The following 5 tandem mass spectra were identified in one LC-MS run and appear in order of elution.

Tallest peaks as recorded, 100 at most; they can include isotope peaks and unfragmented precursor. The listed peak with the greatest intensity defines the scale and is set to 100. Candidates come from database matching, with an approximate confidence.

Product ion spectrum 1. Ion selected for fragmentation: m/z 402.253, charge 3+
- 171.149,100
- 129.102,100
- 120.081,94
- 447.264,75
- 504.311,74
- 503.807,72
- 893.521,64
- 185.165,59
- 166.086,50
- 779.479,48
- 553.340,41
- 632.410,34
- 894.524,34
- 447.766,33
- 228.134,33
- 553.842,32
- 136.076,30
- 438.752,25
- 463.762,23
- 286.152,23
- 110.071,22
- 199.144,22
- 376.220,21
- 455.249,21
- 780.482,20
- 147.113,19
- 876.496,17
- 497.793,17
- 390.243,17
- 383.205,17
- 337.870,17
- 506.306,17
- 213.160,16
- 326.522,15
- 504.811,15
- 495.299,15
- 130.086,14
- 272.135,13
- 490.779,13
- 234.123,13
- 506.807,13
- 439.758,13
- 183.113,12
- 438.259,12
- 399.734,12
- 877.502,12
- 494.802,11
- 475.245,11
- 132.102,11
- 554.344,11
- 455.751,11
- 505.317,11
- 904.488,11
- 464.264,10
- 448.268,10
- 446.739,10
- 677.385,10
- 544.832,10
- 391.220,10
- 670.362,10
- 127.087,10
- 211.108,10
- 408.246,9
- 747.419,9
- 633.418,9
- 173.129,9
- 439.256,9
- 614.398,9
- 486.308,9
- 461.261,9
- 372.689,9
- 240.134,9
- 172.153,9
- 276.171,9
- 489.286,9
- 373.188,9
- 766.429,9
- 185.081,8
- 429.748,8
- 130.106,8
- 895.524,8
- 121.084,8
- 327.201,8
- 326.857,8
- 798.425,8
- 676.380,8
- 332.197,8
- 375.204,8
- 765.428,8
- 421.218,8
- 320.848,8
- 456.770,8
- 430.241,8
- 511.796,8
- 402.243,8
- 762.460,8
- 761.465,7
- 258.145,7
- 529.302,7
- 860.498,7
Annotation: 120.081 imm(F) | 121.084 imm(F) M+1 | 129.102 y1-18 | 130.086 y1-17 | 130.106 y1-18 M+1 | 147.113 y1 | 171.149 a2 | 172.153 a2 M+1 | 185.165 int VI-28 | 199.144 b2 | 213.160 int VI | 228.134 int IN | 258.145 y2-17 | 276.171 int FK | 327.201 int VIN | 375.204 int INF | 376.220 y3 | 390.243 y6^2 | 438.259 y7-18^2 | 438.752 y7-17^2 | 439.256 y7-17^2 M+1 | 447.264 y7^2 | 447.766 y7^2 M+1 | 448.268 y7^2 M+2 | 486.308 y4-18 | 494.802 y8-18^2 | 503.807 y8^2 | 504.311 y4 | 505.317 int FKKT | 544.832 y9-17^2 | 553.340 y9^2 | 553.842 y9^2 M+1 | 554.344 y9^2 M+2 | 614.398 y5-18 | 632.410 y5 | 633.418 y5 M+1 | 761.465 y6-18 | 779.479 y6 | 780.482 y6 M+1 | 876.496 y7-17 | 877.502 y7-17 M+1 | 893.521 y7 | 894.524 y7 M+1 | 895.524 y7 M+2
Putative IDs:
1. VVINFKKTQK, probability 99%

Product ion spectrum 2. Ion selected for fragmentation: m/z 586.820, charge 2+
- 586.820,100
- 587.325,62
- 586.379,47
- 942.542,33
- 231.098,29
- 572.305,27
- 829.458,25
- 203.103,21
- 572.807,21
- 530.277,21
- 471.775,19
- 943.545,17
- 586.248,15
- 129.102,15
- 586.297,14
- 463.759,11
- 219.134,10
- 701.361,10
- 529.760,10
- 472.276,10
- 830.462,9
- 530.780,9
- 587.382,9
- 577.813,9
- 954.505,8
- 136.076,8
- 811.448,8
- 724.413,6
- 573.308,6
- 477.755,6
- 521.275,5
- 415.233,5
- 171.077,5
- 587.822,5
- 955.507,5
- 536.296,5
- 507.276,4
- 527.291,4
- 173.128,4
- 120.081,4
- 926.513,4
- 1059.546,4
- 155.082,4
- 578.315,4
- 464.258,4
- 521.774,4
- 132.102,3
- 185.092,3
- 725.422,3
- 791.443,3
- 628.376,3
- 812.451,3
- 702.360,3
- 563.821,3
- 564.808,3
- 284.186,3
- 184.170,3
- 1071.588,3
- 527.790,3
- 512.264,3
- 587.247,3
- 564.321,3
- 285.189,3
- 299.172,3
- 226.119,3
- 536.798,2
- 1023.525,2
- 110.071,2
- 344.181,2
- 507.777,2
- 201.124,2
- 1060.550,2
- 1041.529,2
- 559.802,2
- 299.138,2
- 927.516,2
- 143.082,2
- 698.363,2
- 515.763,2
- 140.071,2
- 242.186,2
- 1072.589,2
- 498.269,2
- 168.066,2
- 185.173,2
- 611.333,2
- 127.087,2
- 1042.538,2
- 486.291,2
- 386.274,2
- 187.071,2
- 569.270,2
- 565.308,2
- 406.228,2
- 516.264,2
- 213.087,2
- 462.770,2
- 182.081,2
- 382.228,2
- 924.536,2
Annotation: 132.102 y1 | 136.076 imm(Y) | 201.124 y2-18 | 203.103 a2 | 213.087 b2-18 | 219.134 y2 | 231.098 b2 | 242.186 int LK | 344.181 b3 | 406.228 y6-18^2 | 415.233 y6^2 | 462.770 y7-18^2 | 471.775 y7^2 | 472.276 y7^2 M+1 | 477.755 b7^2 | 512.264 b8-18^2 | 521.275 b8^2 | 521.774 b8^2 M+1 | 527.291 y8-18^2 | 527.790 y8-18^2 M+1 | 536.296 y8^2 | 536.798 y8^2 M+1 | 577.813 precursor-18^2 | 578.315 precursor-18^2 M+1 | 586.820 precursor^2 | 587.325 precursor^2 M+1 | 587.822 precursor^2 M+2 | 611.333 int KRYY | 628.376 b5 | 701.361 y5 | 702.360 y5 M+1 | 791.443 b6 | 811.448 y6-18 | 812.451 y6-18 M+1 | 829.458 y6 | 830.462 y6 M+1 | 924.536 y7-18 | 926.513 a7 | 927.516 a7 M+1 | 942.542 y7 | 943.545 y7 M+1 | 954.505 b7 | 955.507 b7 M+1 | 1023.525 b8-18 | 1041.529 b8 | 1042.538 b8 M+1 | 1071.588 y8 | 1072.589 y8 M+1
Putative IDs:
1. TELKRYYSI, probability 99%

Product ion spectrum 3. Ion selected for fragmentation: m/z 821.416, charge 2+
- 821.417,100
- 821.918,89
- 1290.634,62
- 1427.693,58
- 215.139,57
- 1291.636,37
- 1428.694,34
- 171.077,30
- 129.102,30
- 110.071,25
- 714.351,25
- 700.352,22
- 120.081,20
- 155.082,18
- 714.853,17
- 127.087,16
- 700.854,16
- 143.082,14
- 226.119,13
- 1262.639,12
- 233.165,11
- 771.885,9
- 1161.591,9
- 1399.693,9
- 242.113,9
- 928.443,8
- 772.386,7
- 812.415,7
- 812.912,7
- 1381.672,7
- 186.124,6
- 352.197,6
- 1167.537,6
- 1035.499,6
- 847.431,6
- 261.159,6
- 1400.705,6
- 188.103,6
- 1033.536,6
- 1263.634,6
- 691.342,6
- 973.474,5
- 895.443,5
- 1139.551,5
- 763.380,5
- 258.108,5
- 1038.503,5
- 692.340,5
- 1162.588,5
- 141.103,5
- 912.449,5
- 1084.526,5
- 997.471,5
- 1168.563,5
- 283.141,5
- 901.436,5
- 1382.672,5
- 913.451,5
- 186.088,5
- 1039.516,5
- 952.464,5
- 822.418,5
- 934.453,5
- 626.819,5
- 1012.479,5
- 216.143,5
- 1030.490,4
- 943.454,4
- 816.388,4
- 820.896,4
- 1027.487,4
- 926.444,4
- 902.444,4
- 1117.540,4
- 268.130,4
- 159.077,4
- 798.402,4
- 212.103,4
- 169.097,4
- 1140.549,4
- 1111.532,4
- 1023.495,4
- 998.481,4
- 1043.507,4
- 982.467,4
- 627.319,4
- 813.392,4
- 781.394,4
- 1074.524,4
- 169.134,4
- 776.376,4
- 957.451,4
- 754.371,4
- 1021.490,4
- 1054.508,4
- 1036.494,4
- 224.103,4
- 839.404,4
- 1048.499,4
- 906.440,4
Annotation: 110.071 imm(H) | 120.081 imm(F) | 215.139 y2 | 216.143 y2 M+1 | 233.165 a2 | 261.159 b2 | 352.197 y3 | 626.819 y11^2 | 627.319 y11^2 M+1 | 714.351 b12^2 | 714.853 b12^2 M+1 | 812.415 precursor-18^2 | 812.912 precursor-18^2 M+1 | 821.417 precursor^2 | 821.918 precursor^2 M+1 | 822.418 precursor^2 M+2 | 847.431 b7 | 1033.536 b9 | 1161.591 b10 | 1162.588 b10 M+1 | 1262.639 a11 | 1263.634 a11 M+1 | 1290.634 b11 | 1291.636 b11 M+1 | 1381.672 y12 | 1382.672 y12 M+1 | 1399.693 a12 | 1400.705 a12 M+1 | 1427.693 b12 | 1428.694 b12 M+1
Putative IDs:
1. FLEEATRVSQEHPV, probability 99%

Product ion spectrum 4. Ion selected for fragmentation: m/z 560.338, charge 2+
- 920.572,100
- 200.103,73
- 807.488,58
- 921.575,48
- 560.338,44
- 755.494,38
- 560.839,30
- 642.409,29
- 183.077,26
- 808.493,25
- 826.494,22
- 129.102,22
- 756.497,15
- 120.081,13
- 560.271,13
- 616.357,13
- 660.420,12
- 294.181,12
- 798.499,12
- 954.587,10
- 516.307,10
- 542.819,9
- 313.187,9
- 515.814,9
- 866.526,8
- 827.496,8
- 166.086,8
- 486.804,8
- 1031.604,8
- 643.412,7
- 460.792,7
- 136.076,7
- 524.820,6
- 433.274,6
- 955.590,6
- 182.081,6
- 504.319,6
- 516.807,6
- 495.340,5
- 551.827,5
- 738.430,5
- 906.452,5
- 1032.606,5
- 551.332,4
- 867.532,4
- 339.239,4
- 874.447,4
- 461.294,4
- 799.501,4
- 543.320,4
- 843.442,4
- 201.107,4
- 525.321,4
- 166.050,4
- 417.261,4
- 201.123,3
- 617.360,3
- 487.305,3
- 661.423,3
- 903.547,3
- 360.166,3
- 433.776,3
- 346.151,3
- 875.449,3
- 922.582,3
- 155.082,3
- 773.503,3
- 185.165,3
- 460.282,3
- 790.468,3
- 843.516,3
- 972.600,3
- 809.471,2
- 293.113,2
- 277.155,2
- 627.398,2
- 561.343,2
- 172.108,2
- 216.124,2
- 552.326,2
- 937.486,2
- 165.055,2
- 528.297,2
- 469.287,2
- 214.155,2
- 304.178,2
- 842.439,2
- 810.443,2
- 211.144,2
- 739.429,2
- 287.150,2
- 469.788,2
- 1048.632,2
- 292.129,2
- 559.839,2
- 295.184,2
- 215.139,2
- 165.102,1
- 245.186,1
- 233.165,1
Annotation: 120.081 imm(F) | 166.086 y1 | 172.108 a2 | 183.077 b2-17 | 200.103 b2 | 201.107 b2 M+1 | 211.144 int PL | 277.155 y2-17 | 294.181 y2 | 295.184 y2 M+1 | 304.178 int FR | 313.187 b3 | 339.239 int PLK | 417.261 int IFR | 460.792 y7^2 | 461.294 y7^2 M+1 | 469.287 b8-17^2 | 469.788 b8-17^2 M+1 | 495.340 int RPLK | 504.319 y4 | 516.307 y8-17^2 | 516.807 y8-17^2 M+1 | 524.820 y8^2 | 525.321 y8^2 M+1 | 551.332 precursor-18^2 | 551.827 precursor-17^2 | 552.326 precursor-17^2 M+1 | 560.338 precursor^2 | 560.839 precursor^2 M+1 | 561.343 precursor^2 M+2 | 616.357 b5 | 617.360 b5 M+1 | 660.420 y5 | 661.423 y5 M+1 | 790.468 y6-17 | 798.499 a7 | 799.501 a7 M+1 | 807.488 y6 | 808.493 y6 M+1 | 809.471 b7-17 | 826.494 b7 | 827.496 b7 M+1 | 903.547 y7-17 | 920.572 y7 | 921.575 y7 M+1 | 922.582 y7 M+2 | 954.587 b8 | 955.590 b8 M+1 | 1031.604 y8-17 | 1032.606 y8-17 M+1 | 1048.632 y8
Putative IDs:
1. AQIFRPLKF, probability 99%

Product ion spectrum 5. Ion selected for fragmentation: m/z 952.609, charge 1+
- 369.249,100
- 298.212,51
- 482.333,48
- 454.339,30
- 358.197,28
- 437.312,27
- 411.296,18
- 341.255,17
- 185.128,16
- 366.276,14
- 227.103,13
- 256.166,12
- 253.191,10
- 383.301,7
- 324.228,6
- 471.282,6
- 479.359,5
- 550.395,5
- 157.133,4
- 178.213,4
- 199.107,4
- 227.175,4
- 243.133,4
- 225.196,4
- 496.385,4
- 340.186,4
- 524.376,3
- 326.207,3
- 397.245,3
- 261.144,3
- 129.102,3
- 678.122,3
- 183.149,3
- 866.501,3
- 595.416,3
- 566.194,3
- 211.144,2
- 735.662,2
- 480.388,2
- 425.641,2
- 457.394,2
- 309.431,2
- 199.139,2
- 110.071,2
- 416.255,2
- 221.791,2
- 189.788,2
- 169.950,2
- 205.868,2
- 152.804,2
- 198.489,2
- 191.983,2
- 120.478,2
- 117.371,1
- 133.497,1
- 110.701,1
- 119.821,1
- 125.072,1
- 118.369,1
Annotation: 157.133 a2 | 183.149 int LP-28 | 185.128 b2 | 199.107 int PE-28 | 211.144 int LP | 227.103 int PE | 227.175 int LL | 243.133 y2-18 | 261.144 y2 | 298.212 b3 | 324.228 int LLP | 340.186 y3-18 | 341.255 a4 | 358.197 y3 | 369.249 b4 | 411.296 int LLAL | 454.339 a5 | 471.282 y4 | 482.333 b5 | 595.416 b6
Putative IDs:
1. ALLALLPEL, probability 99%

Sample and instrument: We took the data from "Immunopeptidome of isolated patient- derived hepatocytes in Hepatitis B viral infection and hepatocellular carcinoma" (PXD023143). The biological source of the sample is Homo sapiens. Recorded for this sample: extract: HLA-I bound peptides (immunoprecipitation). Which protease was used? None; the peptides were measured undigested. Which instrument and fragmentation? Orbitrap Fusion Lumos and HCD.